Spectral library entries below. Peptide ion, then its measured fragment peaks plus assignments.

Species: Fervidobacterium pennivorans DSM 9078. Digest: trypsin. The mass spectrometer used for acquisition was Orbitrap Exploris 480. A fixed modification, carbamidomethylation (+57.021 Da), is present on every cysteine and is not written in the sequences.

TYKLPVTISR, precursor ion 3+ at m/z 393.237
120.081 = 8
129.102 = 49
133.043 = 27
136.076 = 30 Y immonium
158.093 = 5 y1-NH3
169.134 = 10
173.129 = 8
175.120 = 21 y1
178.065 = 8
187.145 = 20 internal-TI-CO
215.140 = 5 internal-TI
226.564 = 11
237.124 = 33 a2
245.125 = 17 y2-NH3
245.638 = 9
262.152 = 31 y2
265.118 = 7 b2
267.117 = 48
272.171 = 6
288.182 = 13 y5^2
292.167 = 5 internal-YK
295.112 = 13
302.180 = 7 b5^2
327.701 = 5 y6-H2O^2
336.706 = 5 y6^2
337.718 = 5
375.237 = 32 y3
405.250 = 6 internal-YKL
458.273 = 5 y4-H2O
476.284 = 100 y4
488.288 = 17 b4-H2O
490.269 = 17
506.299 = 34 b4
575.353 = 10 y5
603.354 = 10 b5
654.400 = 8 y6-H2O
672.406 = 26 y6
686.346 = 5
702.418 = 5 b6
785.490 = 8 y7
Estimated confidence: 0.99

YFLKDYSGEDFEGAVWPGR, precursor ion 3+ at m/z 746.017
120.081 = 100 F immonium
129.102 = 34
136.076 = 43 Y immonium
159.091 = 17 W immonium
175.119 = 17 y1
183.149 = 7
186.124 = 11
187.071 = 8 internal-GE
187.144 = 36
215.139 = 14
217.133 = 8
226.543 = 9
227.103 = 7
235.108 = 10
277.119 = 7 internal-FE
283.144 = 26 a2
302.098 = 7 internal-GED
311.137 = 18 b2
312.170 = 11 y3-NH3
329.193 = 47 y3
515.272 = 48 y4
537.263 = 9
537.759 = 14
614.341 = 31 y5
685.378 = 12 y6
714.375 = 7
715.359 = 9
742.399 = 67 y7
829.397 = 9
830.388 = 19
871.442 = 24 y8
908.401 = 11
911.444 = 12
911.940 = 22
950.482 = 17
977.455 = 8
1055.480 = 7
1073.521 = 15
1074.509 = 23
1218.530 = 26 b10
Estimated confidence: 0.99

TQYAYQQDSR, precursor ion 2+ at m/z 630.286
129.066 = 4
129.102 = 20
136.076 = 18 Y immonium
147.077 = 4
147.113 = 7
169.060 = 4
175.119 = 8 y1
186.087 = 36
195.076 = 21
202.119 = 7 a2
207.113 = 5 internal-YA-CO
212.103 = 7 b2-H2O
217.118 = 9
218.150 = 16
226.545 = 7
230.113 = 73 b2
235.108 = 4 internal-YA
240.134 = 4
244.166 = 21
257.125 = 5 internal-QQ
262.151 = 32 y2
292.130 = 4 internal-QY
299.171 = 59
331.234 = 14
370.207 = 8
377.178 = 5 y3
384.261 = 4
393.177 = 12 b3
412.255 = 10
444.318 = 8
483.294 = 4
505.236 = 9 y4
570.758 = 4 y9-H2O^2
616.267 = 5 y5-NH3
633.295 = 17 y5
796.358 = 39 y6
867.395 = 52 y7
1013.432 = 4 y8-NH3
1030.458 = 100 y8
1141.490 = 5 y9-NH3
Estimated confidence: 0.99

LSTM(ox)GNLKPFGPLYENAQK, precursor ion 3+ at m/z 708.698
129.102 = 92 y1-H2O
136.076 = 19 Y immonium
147.113 = 19 y1
155.118 = 34
172.072 = 10 internal-GN
173.129 = 26 a2
175.119 = 9
183.149 = 24 internal-PL-CO
201.123 = 18 b2
205.064 = 10 internal-M(ox)G
211.144 = 16 internal-PL
214.053 = 11
217.134 = 15
226.548 = 29
242.187 = 11 internal-LK
257.161 = 10 y2-H2O
258.144 = 12 y2-NH3
275.172 = 9 y2
284.160 = 16 b3-H2O
460.252 = 13 y4
481.751 = 16 y8^2
531.273 = 14
589.296 = 20 y5
632.324 = 14 y11^2
696.368 = 13 y12^2
752.358 = 45 y6
838.441 = 22 y15^2
865.442 = 20 y7
911.962 = 11 y16^2
912.465 = 14 y16^2 isotope
962.491 = 31 y8
974.003 = 9
1006.503 = 11
1019.514 = 35 y9
1166.596 = 15 y10
1167.584 = 10
1207.498 = 10
1246.620 = 11 y11-NH3
1263.638 = 100 y11
1391.719 = 11 y12
Estimated confidence: 0.99